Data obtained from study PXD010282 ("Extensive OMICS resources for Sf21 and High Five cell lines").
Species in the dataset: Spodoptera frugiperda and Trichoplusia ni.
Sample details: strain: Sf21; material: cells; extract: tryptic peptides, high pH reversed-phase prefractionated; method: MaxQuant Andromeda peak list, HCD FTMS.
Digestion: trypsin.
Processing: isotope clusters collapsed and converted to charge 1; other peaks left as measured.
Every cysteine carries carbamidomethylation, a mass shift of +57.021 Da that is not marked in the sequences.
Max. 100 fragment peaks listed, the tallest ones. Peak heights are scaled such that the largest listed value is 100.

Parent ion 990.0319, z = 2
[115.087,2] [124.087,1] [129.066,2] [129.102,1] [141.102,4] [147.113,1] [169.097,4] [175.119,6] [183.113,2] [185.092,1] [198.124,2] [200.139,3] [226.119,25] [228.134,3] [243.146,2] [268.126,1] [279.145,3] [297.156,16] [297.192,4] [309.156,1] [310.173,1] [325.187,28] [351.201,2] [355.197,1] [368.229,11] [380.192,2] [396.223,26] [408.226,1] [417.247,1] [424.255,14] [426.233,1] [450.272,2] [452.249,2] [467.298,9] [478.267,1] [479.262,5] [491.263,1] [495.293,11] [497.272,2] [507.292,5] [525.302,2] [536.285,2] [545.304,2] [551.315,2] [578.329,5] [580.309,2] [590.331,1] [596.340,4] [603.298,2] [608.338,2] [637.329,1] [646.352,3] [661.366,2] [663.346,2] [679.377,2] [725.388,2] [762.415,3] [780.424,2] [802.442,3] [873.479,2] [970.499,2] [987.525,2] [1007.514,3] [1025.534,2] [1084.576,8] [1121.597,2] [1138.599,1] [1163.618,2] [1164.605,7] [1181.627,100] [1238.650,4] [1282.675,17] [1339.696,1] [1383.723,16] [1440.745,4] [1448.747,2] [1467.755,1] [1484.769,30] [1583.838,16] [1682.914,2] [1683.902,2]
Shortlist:
1. APQVVTTTPPNAGVTGALER, 0.99
Calculated mass: 1978.0484 Da; Precursor error: +0.5 ppm; Cleavages seen: 15 of 19; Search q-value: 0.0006
Peaks accounted for: int. AG at 129.066 | a2 at 141.102 | b2 at 169.097 | y1 at 175.119 | int. PQ-CO at 198.124 | int. QV-CO at 200.139 | int. PQ at 226.119 | int. QV at 228.134 | b3-H2O at 279.145 | b3 at 297.156 | int. PPN at 309.156 | int. PQV at 325.187 | a4 at 368.229 | int. PPNA at 380.192 | b4 at 396.223 | y3 at 417.247 | int. PQVV at 424.255 | a5 at 467.298 | b5-NH3 at 478.267 | b5 at 495.293 | int. PQVVT at 525.302 | int. PPNAGV at 536.285 | y5 at 545.304 | b6-H2O at 578.329 | b6 at 596.340 | y6 at 646.352 | b7-H2O at 679.377 | b8-H2O at 780.424 | y8 at 802.442 | y9 at 873.479 | y10-NH3 at 970.499 | y10 at 987.525 | y11 at 1084.576 | y12-H2O at 1163.618 | y12-NH3 at 1164.605 | y12 at 1181.627 | y13 at 1282.675 | y14 at 1383.723 | y15-NH3 at 1467.755 | y15 at 1484.769 | y16 at 1583.838 | y17 at 1682.914